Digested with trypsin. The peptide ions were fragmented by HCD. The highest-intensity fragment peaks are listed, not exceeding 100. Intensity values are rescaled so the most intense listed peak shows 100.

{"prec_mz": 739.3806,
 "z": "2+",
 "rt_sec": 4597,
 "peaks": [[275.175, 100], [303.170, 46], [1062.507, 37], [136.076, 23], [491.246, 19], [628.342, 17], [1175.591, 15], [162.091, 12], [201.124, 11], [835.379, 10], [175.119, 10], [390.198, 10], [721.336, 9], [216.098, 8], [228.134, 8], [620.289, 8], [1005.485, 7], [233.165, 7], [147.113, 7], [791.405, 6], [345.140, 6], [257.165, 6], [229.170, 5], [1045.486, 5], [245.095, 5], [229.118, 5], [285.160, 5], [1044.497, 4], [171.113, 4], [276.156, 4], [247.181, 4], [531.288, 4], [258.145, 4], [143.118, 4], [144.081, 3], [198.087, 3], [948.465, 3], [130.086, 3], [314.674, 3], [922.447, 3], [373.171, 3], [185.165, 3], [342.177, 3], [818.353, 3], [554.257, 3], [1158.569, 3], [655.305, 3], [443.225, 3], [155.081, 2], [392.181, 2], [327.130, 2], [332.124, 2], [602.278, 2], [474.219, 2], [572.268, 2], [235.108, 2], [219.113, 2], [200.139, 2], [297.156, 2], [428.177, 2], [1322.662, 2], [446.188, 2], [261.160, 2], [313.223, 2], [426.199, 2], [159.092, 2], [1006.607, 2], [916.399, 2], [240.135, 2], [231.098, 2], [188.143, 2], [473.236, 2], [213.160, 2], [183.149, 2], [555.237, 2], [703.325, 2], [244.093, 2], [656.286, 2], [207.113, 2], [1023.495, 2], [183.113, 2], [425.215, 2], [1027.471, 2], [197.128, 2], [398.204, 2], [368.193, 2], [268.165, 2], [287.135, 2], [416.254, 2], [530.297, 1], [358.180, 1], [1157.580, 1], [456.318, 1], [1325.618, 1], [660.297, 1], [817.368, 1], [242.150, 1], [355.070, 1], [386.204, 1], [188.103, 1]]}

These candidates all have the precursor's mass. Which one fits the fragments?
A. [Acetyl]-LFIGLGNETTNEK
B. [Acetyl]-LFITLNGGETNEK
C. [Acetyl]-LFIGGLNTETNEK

[Acetyl]-LFIGGLNTETNEK, candidate C. The b and y ions that match come to 12 for A, 10 for B and 15 for C.

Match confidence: near certain
Explained peaks: 130.086 y1-NH3+, 143.118 IG-CO internal, 147.113 y1+, 171.113 IG internal, 188.103 NT-CO internal, 198.087 NT-H2O internal, 200.139 LN-CO internal, 216.098 NT internal, 228.134 LN internal, 231.098 TE internal, 233.165 FI-CO internal, 244.093 NE internal, 258.145 y2-H2O+, 261.160 FI internal, 275.175 a2+, 276.156 y2+, 285.160 b2-H2O+, 303.170 b2+, 327.130 NTE-H2O internal, 342.177 GGLN internal, 345.140 NTE internal, 373.171 y3-NH3+, 386.204 GLNT internal, 390.198 y3+, 416.254 b3+, 446.188 NTET internal, 473.236 y4-H2O+, 474.219 y4-NH3+, 491.246 y4+, 530.297 b5+, 602.278 y5-H2O+, 620.289 y5+, 703.325 y6-H2O+, 721.336 y6+, 817.368 y7-H2O+, 818.353 y7-NH3+, 835.379 y7+, 948.465 y8+, 1005.485 y9+, 1044.497 y10-H2O+, 1045.486 y10-NH3+, 1062.507 y10+, 1157.580 y11-H2O+, 1158.569 y11-NH3+, 1175.591 y11+, 1322.662 y12+